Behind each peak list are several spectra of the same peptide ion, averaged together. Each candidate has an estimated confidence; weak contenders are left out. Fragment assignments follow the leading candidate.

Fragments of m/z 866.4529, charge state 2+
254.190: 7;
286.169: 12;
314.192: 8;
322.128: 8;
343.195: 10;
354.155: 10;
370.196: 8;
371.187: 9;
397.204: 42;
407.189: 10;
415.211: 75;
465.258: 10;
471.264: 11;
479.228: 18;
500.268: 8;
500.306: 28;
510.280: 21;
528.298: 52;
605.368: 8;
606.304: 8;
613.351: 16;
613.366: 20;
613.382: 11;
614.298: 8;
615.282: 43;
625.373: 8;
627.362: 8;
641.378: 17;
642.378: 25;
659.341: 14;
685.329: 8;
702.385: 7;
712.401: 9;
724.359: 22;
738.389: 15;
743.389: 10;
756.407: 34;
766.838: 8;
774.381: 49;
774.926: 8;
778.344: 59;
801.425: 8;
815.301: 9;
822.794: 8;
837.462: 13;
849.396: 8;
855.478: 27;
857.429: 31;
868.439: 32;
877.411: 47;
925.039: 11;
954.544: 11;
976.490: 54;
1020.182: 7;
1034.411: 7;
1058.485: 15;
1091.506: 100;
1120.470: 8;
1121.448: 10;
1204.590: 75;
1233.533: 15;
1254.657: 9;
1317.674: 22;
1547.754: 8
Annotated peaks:
286.169,b3
397.204,b4-H2O
407.189,y3
415.211,b4
500.306,a5
510.280,b5-H2O
528.298,b5
613.382,a6
615.282,y5
641.378,b6
659.341,y11^2
738.389,b7-H2O
756.407,b7
774.381,y13^2
778.344,y6
837.462,b8-H2O
855.478,b8
857.429,p-H2O^2
877.411,y7
954.544,b9
976.490,y8
1091.506,y9
1204.590,y10
1254.657,b11
1317.674,y11
1547.754,y13
Shortlist:
#1 ALTEILDVVYHAMEK: 99%
Formula: C78H126N18O24S
Monoisotopic mass: 1730.8913 Da
Cleavages seen: 11 of 14
Residues the ladder does not order: A1-L2, M13-K15

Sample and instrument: The sample comes from Zea mays. The method of fragmentation was CID.